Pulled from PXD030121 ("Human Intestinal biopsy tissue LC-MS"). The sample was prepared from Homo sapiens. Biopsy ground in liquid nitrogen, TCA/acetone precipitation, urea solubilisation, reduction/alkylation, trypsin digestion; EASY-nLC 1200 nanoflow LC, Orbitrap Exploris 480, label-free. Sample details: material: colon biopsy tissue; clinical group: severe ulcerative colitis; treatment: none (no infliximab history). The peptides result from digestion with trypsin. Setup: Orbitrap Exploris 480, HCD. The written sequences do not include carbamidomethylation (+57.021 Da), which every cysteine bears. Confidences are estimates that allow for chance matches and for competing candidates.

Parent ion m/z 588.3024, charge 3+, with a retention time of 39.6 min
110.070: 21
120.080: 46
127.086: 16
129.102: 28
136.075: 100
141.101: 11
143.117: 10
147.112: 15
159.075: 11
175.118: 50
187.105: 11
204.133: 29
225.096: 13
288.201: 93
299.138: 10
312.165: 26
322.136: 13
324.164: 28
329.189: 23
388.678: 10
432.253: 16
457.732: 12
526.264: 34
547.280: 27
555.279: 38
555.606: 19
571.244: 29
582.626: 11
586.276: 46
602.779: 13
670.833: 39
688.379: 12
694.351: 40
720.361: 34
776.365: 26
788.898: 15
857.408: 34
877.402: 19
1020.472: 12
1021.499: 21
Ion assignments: 147.112 y1 +K, 204.133 y2 +G, 670.833 y14(2+), 720.361 y15(2+) +V, 788.898 y16(2+) +H, 526.264 y16(3+), 555.279 y17(3+) +S, 187.105 b2 +VS, 324.164 b3 +H, 602.779 b13(2+), 129.102 y1-H2O, 582.626 parent-NH3(3+), 110.070 immonium H
Peptide call: VSHVSTGGGASLELLEGK plus a sodium ion in place of a proton (+21.982 Da), site not determined
Estimated probability: 40%